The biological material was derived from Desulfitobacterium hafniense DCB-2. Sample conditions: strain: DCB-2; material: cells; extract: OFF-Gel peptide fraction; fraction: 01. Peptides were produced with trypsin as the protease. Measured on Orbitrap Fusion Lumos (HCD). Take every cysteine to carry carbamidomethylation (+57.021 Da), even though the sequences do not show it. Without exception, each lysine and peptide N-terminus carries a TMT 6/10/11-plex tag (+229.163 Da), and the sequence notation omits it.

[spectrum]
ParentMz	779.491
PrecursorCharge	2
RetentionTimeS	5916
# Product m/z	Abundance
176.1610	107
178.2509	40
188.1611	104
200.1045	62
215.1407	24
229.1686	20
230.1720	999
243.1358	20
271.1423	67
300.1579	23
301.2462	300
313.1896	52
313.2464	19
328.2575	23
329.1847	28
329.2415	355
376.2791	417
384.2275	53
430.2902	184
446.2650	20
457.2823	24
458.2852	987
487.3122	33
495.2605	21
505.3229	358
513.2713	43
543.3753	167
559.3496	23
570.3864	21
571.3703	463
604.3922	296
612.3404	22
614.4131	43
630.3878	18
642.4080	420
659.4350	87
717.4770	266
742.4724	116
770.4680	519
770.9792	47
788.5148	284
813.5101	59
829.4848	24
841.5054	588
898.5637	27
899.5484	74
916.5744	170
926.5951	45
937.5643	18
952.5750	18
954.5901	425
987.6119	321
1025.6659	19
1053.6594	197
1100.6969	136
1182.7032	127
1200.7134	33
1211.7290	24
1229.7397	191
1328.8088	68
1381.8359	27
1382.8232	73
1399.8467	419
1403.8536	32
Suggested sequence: VEIAQALVEK - confident
PTMs: only the fixed ones; Formula: C65[13C]8H126N14[15N]2O20; Calculated monoisotopic mass: 1556.9543 Da; Share of listed intensity explained: 87%; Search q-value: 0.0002; Protein match: Dihydropteroate synthase DHPS (Dhaf_0722, B8FW00); Protein's organism: Desulfitobacterium hafniense; Order not fixed by the main ion series: none
Explained peaks: 200.1045 is internal-AQ | 215.1407 is internal-EI-CO | 230.1720 is cleaved tag | 243.1358 is internal-EI | 271.1423 is internal-AQA | 301.2462 is a1 | 313.1896 is internal-IAQ | 329.2415 is b1 | 376.2791 is y1 | 384.2275 is internal-IAQA | 430.2902 is a2 | 458.2852 is b2 | 487.3122 is y2-H2O | 505.3229 is y2 | 543.3753 is a3 | 571.3703 is b3 | 604.3922 is y3 | 614.4131 is a4 | 642.4080 is b4 | 717.4770 is y4 | 742.4724 is a5 | 770.4680 is b5 | 770.9792 is precursor-NH3 2+ | 788.5148 is y5 | 813.5101 is a6 | 841.5054 is b6 | 898.5637 is y6-H2O | 899.5484 is y6-NH3 | 916.5744 is y6 | 926.5951 is a7 | 937.5643 is b7-NH3 | 954.5901 is b7 | 987.6119 is y7 | 1025.6659 is a8 | 1053.6594 is b8 | 1100.6969 is y8 | 1182.7032 is b9 | 1211.7290 is y9-H2O | 1229.7397 is y9